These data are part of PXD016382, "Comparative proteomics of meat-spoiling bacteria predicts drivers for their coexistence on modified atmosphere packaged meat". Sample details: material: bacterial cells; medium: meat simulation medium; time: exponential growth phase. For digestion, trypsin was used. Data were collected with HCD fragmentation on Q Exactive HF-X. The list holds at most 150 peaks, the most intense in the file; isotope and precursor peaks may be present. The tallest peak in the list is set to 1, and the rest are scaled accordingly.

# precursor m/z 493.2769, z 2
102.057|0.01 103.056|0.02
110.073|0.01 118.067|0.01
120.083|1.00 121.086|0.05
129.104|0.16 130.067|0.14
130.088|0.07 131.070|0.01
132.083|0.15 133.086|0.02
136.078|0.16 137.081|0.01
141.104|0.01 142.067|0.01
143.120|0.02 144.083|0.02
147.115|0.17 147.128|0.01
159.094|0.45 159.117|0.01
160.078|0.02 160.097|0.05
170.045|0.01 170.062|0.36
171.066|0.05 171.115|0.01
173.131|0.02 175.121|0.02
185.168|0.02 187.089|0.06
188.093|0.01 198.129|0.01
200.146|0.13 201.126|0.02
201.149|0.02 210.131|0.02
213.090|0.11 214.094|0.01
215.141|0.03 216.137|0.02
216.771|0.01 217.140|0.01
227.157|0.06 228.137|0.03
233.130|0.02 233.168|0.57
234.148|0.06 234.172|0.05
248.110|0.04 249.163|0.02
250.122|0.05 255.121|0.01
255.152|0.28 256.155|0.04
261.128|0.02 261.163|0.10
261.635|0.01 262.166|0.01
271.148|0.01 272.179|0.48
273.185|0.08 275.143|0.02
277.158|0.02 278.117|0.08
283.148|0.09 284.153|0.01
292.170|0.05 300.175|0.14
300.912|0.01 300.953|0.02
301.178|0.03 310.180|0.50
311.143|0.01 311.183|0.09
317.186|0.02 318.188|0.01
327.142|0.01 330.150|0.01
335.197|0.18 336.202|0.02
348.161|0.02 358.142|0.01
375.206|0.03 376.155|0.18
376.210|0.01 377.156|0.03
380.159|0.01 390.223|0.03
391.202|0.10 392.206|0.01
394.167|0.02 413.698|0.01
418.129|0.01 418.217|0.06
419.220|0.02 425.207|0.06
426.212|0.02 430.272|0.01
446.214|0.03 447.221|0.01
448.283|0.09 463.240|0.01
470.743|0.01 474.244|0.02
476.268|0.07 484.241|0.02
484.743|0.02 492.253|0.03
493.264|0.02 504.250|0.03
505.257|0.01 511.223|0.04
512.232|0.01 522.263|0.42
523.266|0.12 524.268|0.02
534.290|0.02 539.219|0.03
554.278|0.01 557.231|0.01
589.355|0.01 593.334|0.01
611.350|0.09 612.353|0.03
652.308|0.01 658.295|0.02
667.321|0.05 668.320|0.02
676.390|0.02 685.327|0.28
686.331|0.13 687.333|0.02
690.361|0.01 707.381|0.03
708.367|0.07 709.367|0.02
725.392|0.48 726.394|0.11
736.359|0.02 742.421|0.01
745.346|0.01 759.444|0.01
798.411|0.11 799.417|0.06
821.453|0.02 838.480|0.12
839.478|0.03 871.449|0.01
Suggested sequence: FLNYLTSK 99%
Mods: none
Mass error: +11.4 ppm
Matched intensity: 38%
Cleavages seen: 7 of 7
Assignments: 147.115 -> y1, 234.148 -> y2, 335.197 -> y3, 448.283 -> y4, 611.350 -> y5, 725.392 -> y6, 838.480 -> y7, 261.163 -> b2, 375.206 -> b3, 129.104 -> y1-H2O, 130.088 -> y1-NH3, 216.137 -> y2-H2O, 317.186 -> y3-H2O, 430.272 -> y4-H2O, 593.334 -> y5-H2O, 707.381 -> y6-H2O, 708.367 -> y6-NH3, 821.453 -> y7-NH3, 233.168 -> a2, 391.202 -> int(LNY), 492.253 -> int(NYLT), 120.083 -> immonium F, 136.078 -> immonium Y, 121.086 -> immonium F isotope, 137.081 -> immonium Y isotope, 234.172 -> a2 isotope, 262.166 -> b2 isotope, 336.202 -> y3 isotope, 376.210 -> b3 isotope, 392.206 -> int(LNY) isotope, 612.353 -> y5 isotope, 709.367 -> y6-NH3 isotope, 726.394 -> y6 isotope, 839.478 -> y7 isotope
Probably co-isolated: WLYPDYK (2+, m/z 492.75): 300.175 -> b2, 310.180 -> y2, 425.207 -> y3, 463.240 -> b3, 522.263 -> y4, 685.327 -> y5, 798.411 -> y6